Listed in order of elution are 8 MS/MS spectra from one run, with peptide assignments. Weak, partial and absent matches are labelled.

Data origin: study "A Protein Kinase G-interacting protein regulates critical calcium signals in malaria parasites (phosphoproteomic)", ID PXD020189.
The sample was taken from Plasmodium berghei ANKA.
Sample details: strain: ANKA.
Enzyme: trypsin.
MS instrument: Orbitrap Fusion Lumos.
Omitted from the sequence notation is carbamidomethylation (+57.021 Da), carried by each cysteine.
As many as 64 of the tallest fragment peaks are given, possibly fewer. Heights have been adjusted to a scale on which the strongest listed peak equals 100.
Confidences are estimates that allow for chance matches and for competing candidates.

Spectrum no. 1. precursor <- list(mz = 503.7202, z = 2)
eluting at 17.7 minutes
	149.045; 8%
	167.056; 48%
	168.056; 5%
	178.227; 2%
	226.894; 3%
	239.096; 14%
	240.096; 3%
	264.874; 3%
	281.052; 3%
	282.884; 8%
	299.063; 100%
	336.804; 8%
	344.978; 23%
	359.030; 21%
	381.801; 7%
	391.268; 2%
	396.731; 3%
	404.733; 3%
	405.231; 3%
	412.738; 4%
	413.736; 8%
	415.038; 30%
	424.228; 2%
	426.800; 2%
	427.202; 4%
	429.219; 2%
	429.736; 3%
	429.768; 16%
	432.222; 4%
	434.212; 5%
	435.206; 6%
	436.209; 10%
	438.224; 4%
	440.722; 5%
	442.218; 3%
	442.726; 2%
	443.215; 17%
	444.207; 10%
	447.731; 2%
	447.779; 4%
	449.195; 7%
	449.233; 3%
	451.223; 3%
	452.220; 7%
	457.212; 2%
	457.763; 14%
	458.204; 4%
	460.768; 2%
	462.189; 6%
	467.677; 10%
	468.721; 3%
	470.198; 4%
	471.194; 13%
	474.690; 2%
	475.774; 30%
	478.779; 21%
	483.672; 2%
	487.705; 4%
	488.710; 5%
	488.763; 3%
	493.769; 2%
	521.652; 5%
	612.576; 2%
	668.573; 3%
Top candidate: unassigned

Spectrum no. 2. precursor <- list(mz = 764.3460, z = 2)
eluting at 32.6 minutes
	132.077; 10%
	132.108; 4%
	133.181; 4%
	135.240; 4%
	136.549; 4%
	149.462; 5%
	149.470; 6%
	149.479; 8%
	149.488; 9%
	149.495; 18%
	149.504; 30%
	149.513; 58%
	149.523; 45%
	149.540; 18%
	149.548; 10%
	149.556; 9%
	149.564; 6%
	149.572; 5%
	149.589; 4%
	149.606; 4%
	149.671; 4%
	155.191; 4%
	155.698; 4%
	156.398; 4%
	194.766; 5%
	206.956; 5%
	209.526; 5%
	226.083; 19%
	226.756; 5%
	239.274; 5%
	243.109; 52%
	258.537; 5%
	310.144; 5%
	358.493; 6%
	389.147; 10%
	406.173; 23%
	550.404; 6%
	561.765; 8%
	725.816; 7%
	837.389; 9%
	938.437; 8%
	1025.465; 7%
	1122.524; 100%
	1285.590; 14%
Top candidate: NQYPSTSGTQGMTR (90%)
Fragment assignments:
- 837.389: y8
- 938.437: y9
- 1025.465: y10
- 1122.524: y11
- 561.765: y11^2+
- 1285.590: y12
- 243.109: b2
- 406.173: b3
- 226.083: b2-NH3
- 389.147: b3-NH3

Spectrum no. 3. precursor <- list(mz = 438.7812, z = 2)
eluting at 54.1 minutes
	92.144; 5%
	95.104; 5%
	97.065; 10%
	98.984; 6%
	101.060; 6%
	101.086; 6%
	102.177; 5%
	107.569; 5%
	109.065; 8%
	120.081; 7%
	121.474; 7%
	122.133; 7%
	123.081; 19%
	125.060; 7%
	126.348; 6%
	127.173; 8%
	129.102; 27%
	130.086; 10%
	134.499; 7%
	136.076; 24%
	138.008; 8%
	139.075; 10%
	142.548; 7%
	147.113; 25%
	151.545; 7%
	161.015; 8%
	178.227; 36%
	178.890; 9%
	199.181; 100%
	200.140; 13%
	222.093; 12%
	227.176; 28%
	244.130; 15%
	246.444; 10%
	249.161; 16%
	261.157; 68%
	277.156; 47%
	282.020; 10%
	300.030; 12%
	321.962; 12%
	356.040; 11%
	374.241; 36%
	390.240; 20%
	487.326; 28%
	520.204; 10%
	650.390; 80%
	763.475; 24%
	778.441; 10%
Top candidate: LLYLLNK (60%); or ILYLINK (20%); or IIYILNK (10%)
Fragment assignments (best match):
- 147.113: y1
- 261.157: y2
- 374.241: y3
- 487.326: y4
- 650.390: y5
- 763.475: y6
- 227.176: b2
- 390.240: b3
- 129.102: y1-H2O
- 130.086: y1-NH3
- 244.130: y2-NH3
- 199.181: a2
- 249.161: LY-CO internal
- 277.156: LY internal
- 136.076: Imm-Y

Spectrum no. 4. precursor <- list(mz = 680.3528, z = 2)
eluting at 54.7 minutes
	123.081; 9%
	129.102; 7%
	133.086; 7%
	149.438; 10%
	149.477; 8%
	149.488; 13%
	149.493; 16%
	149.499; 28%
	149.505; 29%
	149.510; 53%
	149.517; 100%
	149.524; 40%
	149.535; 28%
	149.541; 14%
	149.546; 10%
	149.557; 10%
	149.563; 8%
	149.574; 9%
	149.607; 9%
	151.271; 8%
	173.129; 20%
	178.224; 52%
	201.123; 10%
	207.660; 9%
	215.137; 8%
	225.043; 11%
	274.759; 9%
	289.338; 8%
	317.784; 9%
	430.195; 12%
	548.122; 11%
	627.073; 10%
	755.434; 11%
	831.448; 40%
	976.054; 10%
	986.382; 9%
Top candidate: none found

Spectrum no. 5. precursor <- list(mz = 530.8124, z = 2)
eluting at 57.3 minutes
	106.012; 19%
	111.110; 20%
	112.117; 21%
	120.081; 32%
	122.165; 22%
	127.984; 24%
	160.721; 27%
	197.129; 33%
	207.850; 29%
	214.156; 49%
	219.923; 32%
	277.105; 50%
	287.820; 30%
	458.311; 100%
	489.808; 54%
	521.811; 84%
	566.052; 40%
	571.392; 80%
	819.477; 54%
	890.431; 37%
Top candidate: QITM[Oxidation]LGLLR (80%)
Fragment assignments:
- 458.311: y4
- 571.392: y5
- 819.477: y7
- 214.156: a2
- 521.811: parent-H2O^2+

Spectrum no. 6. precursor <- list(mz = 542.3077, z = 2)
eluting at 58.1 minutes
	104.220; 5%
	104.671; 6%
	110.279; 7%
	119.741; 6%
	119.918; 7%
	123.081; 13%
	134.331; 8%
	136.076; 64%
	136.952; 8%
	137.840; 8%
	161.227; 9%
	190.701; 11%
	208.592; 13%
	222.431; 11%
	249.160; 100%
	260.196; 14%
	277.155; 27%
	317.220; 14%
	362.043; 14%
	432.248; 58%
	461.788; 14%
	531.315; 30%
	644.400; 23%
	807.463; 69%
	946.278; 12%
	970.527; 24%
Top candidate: unknown

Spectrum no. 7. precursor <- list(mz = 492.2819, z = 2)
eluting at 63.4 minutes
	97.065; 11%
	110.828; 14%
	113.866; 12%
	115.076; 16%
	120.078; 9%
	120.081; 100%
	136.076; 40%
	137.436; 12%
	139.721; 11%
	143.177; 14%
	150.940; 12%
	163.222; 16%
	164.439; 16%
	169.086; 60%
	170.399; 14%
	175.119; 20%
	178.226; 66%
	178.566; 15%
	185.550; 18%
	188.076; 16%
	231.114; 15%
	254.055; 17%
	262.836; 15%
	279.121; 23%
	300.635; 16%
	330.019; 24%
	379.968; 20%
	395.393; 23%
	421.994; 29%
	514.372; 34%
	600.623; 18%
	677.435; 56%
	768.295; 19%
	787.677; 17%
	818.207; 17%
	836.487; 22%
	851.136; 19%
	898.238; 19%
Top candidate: unidentified

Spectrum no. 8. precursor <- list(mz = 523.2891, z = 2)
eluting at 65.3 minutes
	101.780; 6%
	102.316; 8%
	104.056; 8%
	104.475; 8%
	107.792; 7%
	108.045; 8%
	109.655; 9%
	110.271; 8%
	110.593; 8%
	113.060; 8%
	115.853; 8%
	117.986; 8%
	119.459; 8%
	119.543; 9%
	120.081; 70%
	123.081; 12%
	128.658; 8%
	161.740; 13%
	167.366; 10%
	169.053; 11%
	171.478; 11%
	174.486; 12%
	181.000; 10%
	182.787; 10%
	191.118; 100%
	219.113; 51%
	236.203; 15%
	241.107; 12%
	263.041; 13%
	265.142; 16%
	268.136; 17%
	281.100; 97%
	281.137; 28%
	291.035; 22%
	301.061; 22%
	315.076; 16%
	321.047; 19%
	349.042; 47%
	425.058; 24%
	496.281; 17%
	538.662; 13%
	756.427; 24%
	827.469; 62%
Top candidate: AFAFISYVK (35%)
Fragment assignments:
- 496.281: y4
- 756.427: y6
- 827.469: y7
- 219.113: b2
- 191.118: a2
- 120.081: Imm-F